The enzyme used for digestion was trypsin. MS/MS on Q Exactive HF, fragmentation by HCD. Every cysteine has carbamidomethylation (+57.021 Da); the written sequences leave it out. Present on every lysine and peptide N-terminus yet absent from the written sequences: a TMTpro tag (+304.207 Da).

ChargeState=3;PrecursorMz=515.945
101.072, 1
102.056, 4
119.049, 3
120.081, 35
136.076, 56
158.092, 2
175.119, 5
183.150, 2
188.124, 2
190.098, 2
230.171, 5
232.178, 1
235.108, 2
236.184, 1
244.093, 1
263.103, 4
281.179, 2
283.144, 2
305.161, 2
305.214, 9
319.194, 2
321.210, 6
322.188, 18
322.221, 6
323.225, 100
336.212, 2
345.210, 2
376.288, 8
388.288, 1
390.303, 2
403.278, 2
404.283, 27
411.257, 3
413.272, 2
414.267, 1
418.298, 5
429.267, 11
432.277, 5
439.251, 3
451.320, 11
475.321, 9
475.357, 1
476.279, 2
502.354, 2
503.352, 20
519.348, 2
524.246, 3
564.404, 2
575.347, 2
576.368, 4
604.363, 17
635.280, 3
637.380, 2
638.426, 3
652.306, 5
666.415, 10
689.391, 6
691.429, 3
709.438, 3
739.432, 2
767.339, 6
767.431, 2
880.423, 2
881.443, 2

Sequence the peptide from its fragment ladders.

Precursor neutral mass is 1544.813 Da (m/z 515.945, charge state 3+).

y series, reading in from the C-terminus, initial value water plus a proton (19.018):
y1 175.119: +156.101 = R
y2 322.188: +147.069 = F
y4 524.246: +202.058 = a gap that may be A + M, or D + S (this step gives no order)
y5 652.306: +128.060 = Q
y6 767.339: +115.033 = D
y7 880.423: +113.084 = L/I
End of the y ladder to MH+: 665.40 = unidentified residues

Here is the b series, read from the N-terminus and starting from a proton (1.007):
b1 404.283: +403.276 = V with the terminal +304.21
b2 503.352: +99.069 = V
b3 666.415: +163.063 = Y

Putting the steps together: VVYLDQ(202.058 Da)FR. This is not a full sequence. Leu and Ile weigh the same, so both are written L.

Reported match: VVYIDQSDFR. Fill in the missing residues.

- SD: calculated 202.059, observed 202.058
The whole peptide comes to 1544.816 Da, against 1544.813 measured.

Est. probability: 0.99
Annotation:
mz,ion
101.072,Q immonium
120.081,F immonium
136.076,Y immonium
158.092,y1-NH3
175.119,y1
235.108,DF-CO internal
244.093,DQ internal
263.103,DF internal
305.161,y2-NH3
305.214,intact tag
322.188,y2
376.288,a1
404.283,b1
475.357,a2
503.352,b2
524.246,y4
635.280,y5-NH3
638.426,a3
652.306,y5
666.415,b3
767.339,y6
880.423,y7